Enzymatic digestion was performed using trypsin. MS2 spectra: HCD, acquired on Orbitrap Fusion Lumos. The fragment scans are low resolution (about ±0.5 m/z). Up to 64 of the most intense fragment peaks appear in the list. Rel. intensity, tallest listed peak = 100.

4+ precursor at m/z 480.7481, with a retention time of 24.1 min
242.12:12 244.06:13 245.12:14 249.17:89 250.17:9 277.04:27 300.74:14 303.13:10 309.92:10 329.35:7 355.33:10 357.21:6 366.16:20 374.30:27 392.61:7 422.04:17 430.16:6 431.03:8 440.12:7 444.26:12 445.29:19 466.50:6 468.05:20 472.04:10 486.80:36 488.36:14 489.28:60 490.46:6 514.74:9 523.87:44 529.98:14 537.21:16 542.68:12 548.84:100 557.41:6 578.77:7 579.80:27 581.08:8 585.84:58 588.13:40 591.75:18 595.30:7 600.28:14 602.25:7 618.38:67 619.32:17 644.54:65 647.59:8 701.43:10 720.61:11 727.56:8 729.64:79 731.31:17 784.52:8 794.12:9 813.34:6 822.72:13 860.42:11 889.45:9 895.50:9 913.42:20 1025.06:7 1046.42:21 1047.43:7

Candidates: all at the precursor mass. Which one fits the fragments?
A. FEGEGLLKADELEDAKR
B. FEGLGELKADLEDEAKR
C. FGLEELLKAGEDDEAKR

Answer A: FEGEGLLKADELEDAKR.

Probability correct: 99%
Assignments: 548.84 y15(3+), 249.17 a2, 729.64 y13(2+), 618.38 y5, 644.54 y11(2+), 489.28 y4, 523.87 y9(2+), 588.13 y10(2+), 486.80 y13(3+), 277.04 b2, 374.30 y3, 1046.42 y9, 366.16 y6(2+), 591.75 y16(3+), 619.32 y5 13C, 731.31 y6, 245.12 y4(2+), 600.28 y5-H2O, 488.36 y8(2+), 822.72 y15(2+), 860.42 y7, 303.13 y2, 309.92 y5(2+), 794.12 y14(2+), 595.30 b11(2+), 578.77 y10-H2O(2+), 1047.43 y9 13C, 357.21 y3-NH3, 490.46 y4 13C, 430.16 y11(3+), 813.34 y15-H2O(2+)